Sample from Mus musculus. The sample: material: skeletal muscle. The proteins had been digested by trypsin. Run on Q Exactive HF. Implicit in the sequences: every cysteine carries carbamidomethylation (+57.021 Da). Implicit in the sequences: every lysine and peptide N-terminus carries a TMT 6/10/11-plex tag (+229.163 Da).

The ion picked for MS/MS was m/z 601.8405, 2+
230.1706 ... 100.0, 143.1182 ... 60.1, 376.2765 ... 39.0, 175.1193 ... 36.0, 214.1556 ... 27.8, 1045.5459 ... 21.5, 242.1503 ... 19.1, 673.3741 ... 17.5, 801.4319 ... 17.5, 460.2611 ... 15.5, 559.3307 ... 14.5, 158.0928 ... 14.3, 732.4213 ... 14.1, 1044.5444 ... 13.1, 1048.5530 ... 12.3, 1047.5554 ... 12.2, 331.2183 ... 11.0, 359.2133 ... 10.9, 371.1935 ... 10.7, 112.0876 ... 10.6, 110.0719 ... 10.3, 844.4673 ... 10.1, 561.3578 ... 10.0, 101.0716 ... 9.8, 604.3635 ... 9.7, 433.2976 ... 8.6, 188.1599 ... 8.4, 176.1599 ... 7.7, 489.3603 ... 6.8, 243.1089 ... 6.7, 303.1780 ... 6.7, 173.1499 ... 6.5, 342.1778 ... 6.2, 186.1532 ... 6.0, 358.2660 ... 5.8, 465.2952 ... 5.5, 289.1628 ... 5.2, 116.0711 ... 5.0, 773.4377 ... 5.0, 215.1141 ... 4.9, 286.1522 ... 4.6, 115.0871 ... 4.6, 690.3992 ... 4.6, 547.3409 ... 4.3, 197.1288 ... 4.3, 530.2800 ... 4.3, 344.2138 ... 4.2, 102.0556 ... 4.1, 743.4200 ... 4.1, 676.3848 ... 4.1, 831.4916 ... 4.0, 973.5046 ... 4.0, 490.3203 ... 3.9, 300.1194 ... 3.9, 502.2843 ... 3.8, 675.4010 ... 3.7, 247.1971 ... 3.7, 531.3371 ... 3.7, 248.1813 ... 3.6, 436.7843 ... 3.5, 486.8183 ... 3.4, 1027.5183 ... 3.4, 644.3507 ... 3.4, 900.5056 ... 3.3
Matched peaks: y1 +R 175.1193 | y3 +AG 303.1780 | y6 +NQV 644.3507 | y7 +V 743.4200 | y8 +T 844.4673 | b1 +E 359.2133 | b2 +T 460.2611 | b3 +V 559.3307 | b4 +N 673.3741 | b5 +Q 801.4319 | b6 +V 900.5056 | y1-NH3 158.0928 | y2-NH3 215.1141 | y3-NH3 286.1522 | a1 331.2183 | a3 531.3371 | a5 773.4377 | internal VNQ 342.1778 | imm Q 101.0716 | imm E 102.0556 | imm R-NH3 112.0876 | cleaved tag 230.1706
Putative peptide: ETVNQVAGR [near certain, 99%]
Molecular formula: C47[13C]4H88N15[15N]O17
Monoisotopic mass: 1201.6618 Da
Error: +3.9 ppm
Explained intensity: 44%
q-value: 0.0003
Source protein: Hemicentin-2 (Hmcn2, A2AJ76)
Species: Mus musculus